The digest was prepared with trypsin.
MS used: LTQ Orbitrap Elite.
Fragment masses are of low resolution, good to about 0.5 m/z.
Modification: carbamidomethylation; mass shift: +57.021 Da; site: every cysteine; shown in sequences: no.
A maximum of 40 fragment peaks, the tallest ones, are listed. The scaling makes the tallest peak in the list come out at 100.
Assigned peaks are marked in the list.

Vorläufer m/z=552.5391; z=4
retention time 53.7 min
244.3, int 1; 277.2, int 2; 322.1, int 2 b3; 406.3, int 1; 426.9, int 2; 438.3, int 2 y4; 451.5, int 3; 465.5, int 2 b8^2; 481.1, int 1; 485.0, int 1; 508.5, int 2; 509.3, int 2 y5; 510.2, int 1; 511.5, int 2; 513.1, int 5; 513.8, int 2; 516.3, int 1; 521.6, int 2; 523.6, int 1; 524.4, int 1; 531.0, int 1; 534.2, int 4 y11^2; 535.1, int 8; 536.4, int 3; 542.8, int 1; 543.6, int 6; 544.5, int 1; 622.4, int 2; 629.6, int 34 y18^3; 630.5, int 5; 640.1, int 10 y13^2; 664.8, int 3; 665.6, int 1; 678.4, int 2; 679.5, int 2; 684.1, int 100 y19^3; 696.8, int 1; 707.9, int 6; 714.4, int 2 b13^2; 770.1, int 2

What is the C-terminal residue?
Lysine, symbol K.

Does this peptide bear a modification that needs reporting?
No reportable modification.

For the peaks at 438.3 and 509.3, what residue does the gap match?
The separation is 71.0, consistent with alanine (A) at residue mass 71.0.

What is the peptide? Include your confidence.
SAYPLHFIPNASETGIAGHPK (confidence 99%)

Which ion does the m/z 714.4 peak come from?
Peak m/z 714.4 -> b13^2: the first 13 residues (SAYPLHFIPNASE), charge 2+.

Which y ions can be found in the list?
y4, y5, y11, y13, y18 and y19.

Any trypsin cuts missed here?
Count: 0.

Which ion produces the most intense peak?
The peak at m/z 684.1 comes from y19^3, that is, the last 19 residues (YPLHFIPNASETGIAGHPK), charge 3+.